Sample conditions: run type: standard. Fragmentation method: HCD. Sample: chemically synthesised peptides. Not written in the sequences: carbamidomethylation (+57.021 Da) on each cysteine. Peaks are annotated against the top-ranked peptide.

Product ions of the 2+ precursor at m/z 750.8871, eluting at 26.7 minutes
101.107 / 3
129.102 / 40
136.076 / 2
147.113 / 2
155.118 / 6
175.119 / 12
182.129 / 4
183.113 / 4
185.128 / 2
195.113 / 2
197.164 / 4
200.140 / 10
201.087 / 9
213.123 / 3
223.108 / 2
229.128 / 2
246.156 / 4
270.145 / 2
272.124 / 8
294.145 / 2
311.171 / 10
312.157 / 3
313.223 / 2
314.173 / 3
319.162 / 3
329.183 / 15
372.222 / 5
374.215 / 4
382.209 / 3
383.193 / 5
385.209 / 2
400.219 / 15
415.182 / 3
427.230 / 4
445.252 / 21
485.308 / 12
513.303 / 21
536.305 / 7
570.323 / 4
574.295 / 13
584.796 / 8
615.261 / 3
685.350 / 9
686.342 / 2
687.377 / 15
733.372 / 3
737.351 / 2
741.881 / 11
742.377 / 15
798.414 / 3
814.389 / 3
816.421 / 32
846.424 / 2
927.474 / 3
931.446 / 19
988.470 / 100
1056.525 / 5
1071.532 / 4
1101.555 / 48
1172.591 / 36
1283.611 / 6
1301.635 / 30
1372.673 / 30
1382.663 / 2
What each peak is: 175.119 y1; 246.156 y2; 374.215 y3; 445.252 y4; 574.295 y5; 687.377 y6; 816.421 y7; 931.446 y8; 988.470 y9; 1101.555 y10; 1172.591 y11; 1301.635 y12; 1372.673 y13; 200.140 b2; 329.183 b3; 400.219 b4; 513.303 b5; 570.323 b6; 685.350 b7; 814.389 b8; 927.474 b9; 1056.525 b10; 229.128 y2-NH3; 798.414 y7-H2O; 182.129 b2-H2O; 183.113 b2-NH3; 311.171 b3-H2O; 312.157 b3-NH3; 382.209 b4-H2O; 383.193 b4-NH3; 101.107 a1; 372.222 a4; 485.308 a5; 741.881 p-H2O(2+); 742.377 p-NH3(2+); 185.128 int AL; 201.087 int AE; 272.124 int AEA; 314.173 int EAL; 385.209 int AEAL; 415.182 int LGDE
ID: KAEALGDELEAQAR (99%)
Monoisotopic mass: 1499.7580 Da
Error: +1.1 ppm
Intensity explained: 83%
Observed mass: 1499.760 Da
Residues whose order the peaks leave open: none